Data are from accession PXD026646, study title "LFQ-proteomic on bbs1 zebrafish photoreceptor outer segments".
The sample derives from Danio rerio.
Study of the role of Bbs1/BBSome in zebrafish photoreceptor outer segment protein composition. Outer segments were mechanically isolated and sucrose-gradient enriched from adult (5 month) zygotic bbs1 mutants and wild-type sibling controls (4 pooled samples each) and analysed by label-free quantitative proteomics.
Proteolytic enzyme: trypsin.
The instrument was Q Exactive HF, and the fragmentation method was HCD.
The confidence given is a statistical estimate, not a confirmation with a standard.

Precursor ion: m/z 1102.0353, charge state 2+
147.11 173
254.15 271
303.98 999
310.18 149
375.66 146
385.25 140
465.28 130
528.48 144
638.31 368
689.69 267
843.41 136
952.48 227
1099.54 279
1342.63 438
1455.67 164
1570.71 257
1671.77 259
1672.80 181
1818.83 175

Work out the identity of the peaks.
1342.63 y11 | 638.31 y5 | 1099.54 y9 | 254.15 b3-H2O | 1671.77 y14 | 952.48 y8 | 1818.83 y15 | 147.11 y1 | 310.18 y2 | 385.25 b4

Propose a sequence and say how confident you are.
ATVLM[Oxidation]TDINEFNTVNDVYK
Confidence in the match: firm, 99%
Next best: none in contention

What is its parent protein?
2-iminobutanoate/2-iminopropanoate deaminase (rida, Q6AXL2), residues 78 to 96.

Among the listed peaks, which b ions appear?
b4.

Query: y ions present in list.
y1, y2, y5, y8, y9, y11, y14 and y15.